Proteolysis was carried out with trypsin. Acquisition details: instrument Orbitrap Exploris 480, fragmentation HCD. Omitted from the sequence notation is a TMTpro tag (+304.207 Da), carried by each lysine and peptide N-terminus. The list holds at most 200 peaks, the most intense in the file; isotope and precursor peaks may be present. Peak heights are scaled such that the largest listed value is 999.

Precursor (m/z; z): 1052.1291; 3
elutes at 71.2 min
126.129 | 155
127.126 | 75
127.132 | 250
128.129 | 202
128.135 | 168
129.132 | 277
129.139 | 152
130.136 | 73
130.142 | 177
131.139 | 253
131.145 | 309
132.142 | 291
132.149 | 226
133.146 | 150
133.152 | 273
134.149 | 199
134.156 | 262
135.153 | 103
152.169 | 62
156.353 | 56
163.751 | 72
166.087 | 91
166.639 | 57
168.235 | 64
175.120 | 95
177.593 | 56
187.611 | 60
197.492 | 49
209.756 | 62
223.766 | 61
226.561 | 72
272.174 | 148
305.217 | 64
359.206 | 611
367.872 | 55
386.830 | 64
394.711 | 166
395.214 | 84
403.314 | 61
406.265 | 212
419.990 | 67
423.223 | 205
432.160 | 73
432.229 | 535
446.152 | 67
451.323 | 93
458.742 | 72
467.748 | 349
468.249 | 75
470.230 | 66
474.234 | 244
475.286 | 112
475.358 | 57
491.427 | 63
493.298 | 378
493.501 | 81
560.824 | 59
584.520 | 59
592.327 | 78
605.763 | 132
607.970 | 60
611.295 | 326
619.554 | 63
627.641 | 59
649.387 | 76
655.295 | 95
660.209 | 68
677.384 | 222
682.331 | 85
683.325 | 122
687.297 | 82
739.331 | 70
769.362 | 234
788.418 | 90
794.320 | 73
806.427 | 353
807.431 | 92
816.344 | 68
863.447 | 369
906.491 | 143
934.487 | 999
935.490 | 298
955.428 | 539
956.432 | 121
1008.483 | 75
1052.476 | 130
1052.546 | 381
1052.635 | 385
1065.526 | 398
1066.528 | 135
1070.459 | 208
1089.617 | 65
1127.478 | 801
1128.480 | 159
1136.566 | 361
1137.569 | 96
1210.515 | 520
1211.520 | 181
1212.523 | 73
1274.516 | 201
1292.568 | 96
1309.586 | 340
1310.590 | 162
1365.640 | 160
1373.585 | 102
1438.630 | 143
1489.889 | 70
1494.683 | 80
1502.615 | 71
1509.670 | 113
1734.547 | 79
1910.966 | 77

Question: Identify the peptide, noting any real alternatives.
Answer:
1. TSPSEGAMANDESAEVM(ox)GDGESAHDSPR: near certain, 99%

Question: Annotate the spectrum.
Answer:
* 126.129 = reporter
* 127.126 = reporter
* 127.132 = reporter
* 128.129 = reporter
* 128.135 = reporter
* 129.132 = reporter
* 129.139 = reporter
* 130.136 = reporter
* 130.142 = reporter
* 131.139 = reporter
* 131.145 = reporter
* 132.142 = reporter
* 132.149 = reporter
* 133.146 = reporter
* 133.152 = reporter
* 134.149 = reporter
* 134.156 = reporter
* 135.153 = reporter
* 175.120 = y_1
* 272.174 = y_2
* 305.217 = intact tag
* 359.206 = y_3
* 406.265 = b_1
* 432.160 = internal-MAND
* 446.152 = internal-NDES
* 474.234 = y_4
* 475.286 = b_2-H2O
* 493.298 = b_2
* 611.295 = y_5
* 649.387 = a_4
* 655.295 = y_13-CH4SO(2+)
* 677.384 = b_4
* 682.331 = y_6
* 687.297 = y_13(2+)
* 769.362 = y_7
* 788.418 = b_5-H2O
* 806.427 = b_5
* 807.431 = b_5+i
* 863.447 = b_6
* 906.491 = a_7
* 934.487 = b_7
* 935.490 = b_7+i
* 955.428 = y_9
* 956.432 = y_9+i
* 1065.526 = b_8
* 1066.528 = b_8+i
* 1070.459 = y_10
* 1127.478 = y_11
* 1128.480 = y_11+i
* 1136.566 = b_9
* 1137.569 = b_9+i
* 1210.515 = y_12-CH4SO
* 1211.520 = y_12-CH4SO+i
* 1212.523 = y_12-CH4SO+2i
* 1274.516 = y_12
* 1309.586 = y_13-CH4SO
* 1310.590 = y_13-CH4SO+i
* 1365.640 = b_11
* 1373.585 = y_13
* 1438.630 = y_14-CH4SO
* 1494.683 = b_12
* 1502.615 = y_14
* 1509.670 = y_15-CH4SO